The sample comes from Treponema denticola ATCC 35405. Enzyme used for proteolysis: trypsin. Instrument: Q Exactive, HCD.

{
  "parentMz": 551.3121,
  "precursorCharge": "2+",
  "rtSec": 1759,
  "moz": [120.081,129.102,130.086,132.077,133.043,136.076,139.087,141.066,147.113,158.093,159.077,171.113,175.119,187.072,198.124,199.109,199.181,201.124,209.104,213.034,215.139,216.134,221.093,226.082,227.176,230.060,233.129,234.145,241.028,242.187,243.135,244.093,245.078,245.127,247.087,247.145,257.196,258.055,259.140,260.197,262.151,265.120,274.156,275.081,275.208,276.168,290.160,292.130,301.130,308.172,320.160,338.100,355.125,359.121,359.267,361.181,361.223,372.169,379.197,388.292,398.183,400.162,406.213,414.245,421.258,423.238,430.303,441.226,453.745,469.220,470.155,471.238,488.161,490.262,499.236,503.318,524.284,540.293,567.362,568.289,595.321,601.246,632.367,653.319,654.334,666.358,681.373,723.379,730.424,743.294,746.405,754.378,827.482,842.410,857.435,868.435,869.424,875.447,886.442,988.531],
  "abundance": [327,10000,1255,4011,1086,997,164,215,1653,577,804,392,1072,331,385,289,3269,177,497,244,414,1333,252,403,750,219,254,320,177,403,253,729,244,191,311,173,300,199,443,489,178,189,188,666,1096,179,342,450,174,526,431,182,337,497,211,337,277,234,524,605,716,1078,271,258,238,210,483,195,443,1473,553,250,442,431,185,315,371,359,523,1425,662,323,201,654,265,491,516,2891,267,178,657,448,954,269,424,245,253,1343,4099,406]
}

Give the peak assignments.
129.10 [y1-H2O], 130.09 [y1-NH3], 147.11 [y1], 199.18 [a2], 227.18 [b2], 257.20 [y2-H2O], 275.21 [y2], 308.17 [y5-NH3(2+)], 388.29 [y3], 503.32 [y4], 632.37 [y5], 746.41 [y6], 857.44 [y7-H2O], 875.45 [y7], 988.53 [y8]

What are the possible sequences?
LLENEDIKK (prob. 0.99)

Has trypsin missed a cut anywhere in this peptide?
Cleavage was missed after K8, for a total of 1.

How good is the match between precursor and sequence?
From the calculated m/z, 551.3111, an error of +1.7 ppm follows.

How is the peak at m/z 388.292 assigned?
The peak at m/z 388.292 comes from y3, that is, the last 3 residues (IKK), charge 1+.